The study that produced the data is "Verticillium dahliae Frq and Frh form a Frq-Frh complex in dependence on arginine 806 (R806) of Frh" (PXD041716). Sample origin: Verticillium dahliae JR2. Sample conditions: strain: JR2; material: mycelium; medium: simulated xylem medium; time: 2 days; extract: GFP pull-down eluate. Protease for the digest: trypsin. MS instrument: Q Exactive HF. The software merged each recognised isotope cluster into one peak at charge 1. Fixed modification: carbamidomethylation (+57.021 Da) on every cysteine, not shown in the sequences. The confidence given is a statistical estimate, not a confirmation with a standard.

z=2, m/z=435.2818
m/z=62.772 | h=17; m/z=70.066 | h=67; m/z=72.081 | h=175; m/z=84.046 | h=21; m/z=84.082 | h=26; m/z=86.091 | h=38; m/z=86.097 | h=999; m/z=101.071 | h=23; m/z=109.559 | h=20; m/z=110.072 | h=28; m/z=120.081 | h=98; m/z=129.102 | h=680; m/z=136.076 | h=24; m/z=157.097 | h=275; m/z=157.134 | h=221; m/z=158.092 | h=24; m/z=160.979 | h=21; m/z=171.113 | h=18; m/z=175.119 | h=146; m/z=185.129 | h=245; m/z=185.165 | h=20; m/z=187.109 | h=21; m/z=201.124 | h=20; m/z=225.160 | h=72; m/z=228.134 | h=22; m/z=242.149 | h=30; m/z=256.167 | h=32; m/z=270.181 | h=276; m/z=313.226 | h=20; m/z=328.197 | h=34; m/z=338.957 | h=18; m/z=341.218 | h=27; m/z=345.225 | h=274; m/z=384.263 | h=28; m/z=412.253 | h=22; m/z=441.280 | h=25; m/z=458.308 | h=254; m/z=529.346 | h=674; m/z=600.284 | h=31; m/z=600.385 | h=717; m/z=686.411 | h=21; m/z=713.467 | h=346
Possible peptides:
  GVLAALGLR, probability 0.99
Elemental formula: C39H72N12O10
Precursor error: -0.4 ppm
Cleavages seen: 6 of 8
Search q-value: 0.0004
Precursor neutral mass: 868.549 Da
Residues the ladder does not order: G1-V2, G7-L8
Peak identities: imm(V) (72.08) | imm(L/I) (86.10) | a2 (129.10) | b2 (157.10) | LA-CO internal (157.13) | y1-NH3 (158.09) | LG internal (171.11) | y1 (175.12) | LA internal (185.13) | ALG internal (242.15) | LAA internal (256.17) | b3 (270.18) | a4 (313.23) | y3-NH3 (328.20) | b4 (341.22) | y3 (345.23) | a5 (384.26) | b5 (412.25) | y4-NH3 (441.28) | y4 (458.31) | y5 (529.35) | y6 (600.39) | y7 (713.47)